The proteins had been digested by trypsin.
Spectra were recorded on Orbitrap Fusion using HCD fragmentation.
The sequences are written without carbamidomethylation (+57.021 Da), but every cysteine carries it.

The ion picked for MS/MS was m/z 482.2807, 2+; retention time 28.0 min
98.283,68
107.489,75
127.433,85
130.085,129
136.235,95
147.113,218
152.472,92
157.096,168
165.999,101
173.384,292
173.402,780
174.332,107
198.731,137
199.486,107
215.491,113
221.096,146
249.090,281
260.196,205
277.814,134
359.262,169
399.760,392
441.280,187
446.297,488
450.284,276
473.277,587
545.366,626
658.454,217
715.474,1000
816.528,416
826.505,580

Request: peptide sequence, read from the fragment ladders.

Precursor (2+) at m/z 482.2807: neutral mass 962.547 Da.

Reading from the C-terminal end, the y series starts at water plus a proton (19.018):
y1 147.113: +128.095 = K
y2 260.196: +113.083 = L/I
y3 359.262: +99.066 = V
y4 446.297: +87.035 = S
y5 545.366: +99.069 = V
y6 658.454: +113.088 = L/I
y7 715.474: +57.020 = G
y8 816.528: +101.054 = T
Subtract the last y ion from the whole peptide (MH+): 147.03 = M(+15.99)

We match the spectrum to M(+15.99)TGLVSVLK, calculated mass 962.547 Da. The masses do not tell L from I, so that choice is not read from the ladders.

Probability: 0.99
Fragment matches: 715.474: y7, 545.366: y5, 473.277: precursor-H2O²⁺, 446.297: y4, 816.528: y8, 399.760: y8-H2O²⁺, 249.090: b2, 450.284: precursor-CH4SO²⁺, 147.113: y1, 658.454: y6, 260.196: y2, 359.262: y3, 221.096: a2, 130.085: y1-NH3